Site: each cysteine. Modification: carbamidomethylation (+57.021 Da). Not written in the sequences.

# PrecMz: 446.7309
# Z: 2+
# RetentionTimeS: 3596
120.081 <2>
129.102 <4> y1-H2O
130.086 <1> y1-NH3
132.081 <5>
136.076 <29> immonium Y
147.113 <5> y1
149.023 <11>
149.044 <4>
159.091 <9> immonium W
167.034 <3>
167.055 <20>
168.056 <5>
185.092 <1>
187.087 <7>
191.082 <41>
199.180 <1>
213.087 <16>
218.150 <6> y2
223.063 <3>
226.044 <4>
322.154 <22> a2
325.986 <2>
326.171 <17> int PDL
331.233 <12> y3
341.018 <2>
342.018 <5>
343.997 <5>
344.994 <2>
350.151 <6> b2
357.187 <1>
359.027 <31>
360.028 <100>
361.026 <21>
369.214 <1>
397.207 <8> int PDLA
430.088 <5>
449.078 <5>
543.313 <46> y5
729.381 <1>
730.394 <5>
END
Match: YWPDLAK, 99%
Monoisotopic mass: 891.4491 Da
Error: -2.0 ppm
Bonds covered: 4 of 6
Protein match: Dynein heavy chain at 62B (Dhc62B, Q7KVA7)
Protein's organism: Drosophila melanogaster

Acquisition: Species of origin: Drosophila melanogaster. Sample conditions: strain: w1118; material: sperm from seminal vesicles; time: 7 days old; medium: cornmeal medium. The digesting enzyme was trypsin. Measured on Q Exactive.